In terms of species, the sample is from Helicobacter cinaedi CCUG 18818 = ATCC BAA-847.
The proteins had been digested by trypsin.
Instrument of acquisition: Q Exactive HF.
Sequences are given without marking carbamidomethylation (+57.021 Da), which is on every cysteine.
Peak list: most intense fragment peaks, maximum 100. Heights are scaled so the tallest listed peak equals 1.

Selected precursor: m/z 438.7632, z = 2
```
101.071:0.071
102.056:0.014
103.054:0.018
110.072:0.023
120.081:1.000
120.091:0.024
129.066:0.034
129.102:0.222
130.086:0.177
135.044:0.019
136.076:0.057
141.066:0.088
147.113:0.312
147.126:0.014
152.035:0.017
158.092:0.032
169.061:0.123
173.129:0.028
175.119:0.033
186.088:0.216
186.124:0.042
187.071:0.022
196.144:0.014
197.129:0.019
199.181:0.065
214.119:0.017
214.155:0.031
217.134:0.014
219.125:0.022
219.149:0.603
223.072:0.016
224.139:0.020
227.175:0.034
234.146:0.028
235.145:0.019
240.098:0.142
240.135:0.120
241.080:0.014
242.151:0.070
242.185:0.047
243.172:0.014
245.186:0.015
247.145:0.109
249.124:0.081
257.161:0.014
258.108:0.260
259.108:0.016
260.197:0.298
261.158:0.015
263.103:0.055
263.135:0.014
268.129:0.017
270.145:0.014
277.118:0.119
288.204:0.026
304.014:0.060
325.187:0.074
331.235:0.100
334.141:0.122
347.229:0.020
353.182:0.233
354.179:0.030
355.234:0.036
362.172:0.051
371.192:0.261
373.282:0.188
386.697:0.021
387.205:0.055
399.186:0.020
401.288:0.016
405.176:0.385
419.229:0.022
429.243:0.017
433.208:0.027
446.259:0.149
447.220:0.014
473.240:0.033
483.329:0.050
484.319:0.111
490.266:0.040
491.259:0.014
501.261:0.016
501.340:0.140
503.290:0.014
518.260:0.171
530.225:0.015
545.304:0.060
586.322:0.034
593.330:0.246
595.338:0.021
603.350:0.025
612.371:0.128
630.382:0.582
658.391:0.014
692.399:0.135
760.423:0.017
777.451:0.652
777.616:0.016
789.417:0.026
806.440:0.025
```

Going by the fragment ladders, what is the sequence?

With m/z 438.7632 and charge 2+, the precursor has a neutral mass of 875.512 Da.

y series, read from the C-terminus, starting from water plus a proton (19.018):
y1 147.113: +128.095 = K
y2 260.197: +113.084 = L/I
y3 373.282: +113.085 = L/I
y4 501.340: +128.058 = Q
y5 630.382: +129.042 = E
y6 777.451: +147.069 = F
Step from the final y ion to the whole peptide (MH+): 99.07 = V

So the match is VFEQLLK, and its mass works out to 875.512 Da. These steps cannot tell L from I.

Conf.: very high
Assignments:
101.071 Q immonium
102.056 E immonium
120.081 F immonium
129.102 y1-H2O
130.086 y1-NH3
147.113 y1
199.181 int(LL-CO)
214.155 int(QL-CO)
219.149 a2
227.175 int(LL)
240.098 int(EQ-H2O)
242.151 int(QL)
242.185 y2-H2O
243.172 y2-NH3
247.145 b2
249.124 int(FE-CO)
258.108 int(EQ)
259.108 int(FE-H2O)
260.197 y2
277.118 int(FE)
353.182 int(EQL-H2O)
355.234 int(QLL)
371.192 int(EQL)
373.282 y3
405.176 int(FEQ)
483.329 y4-H2O
501.340 y4
518.260 int(FEQL)
612.371 y5-H2O
630.382 y5
760.423 y6-NH3
777.451 y6
Likely also present: ANVFDALK (2+, m/z 439.24): b2 186.088, y3 331.235, y4 446.259, y5 593.330, y6 692.399, y7 806.440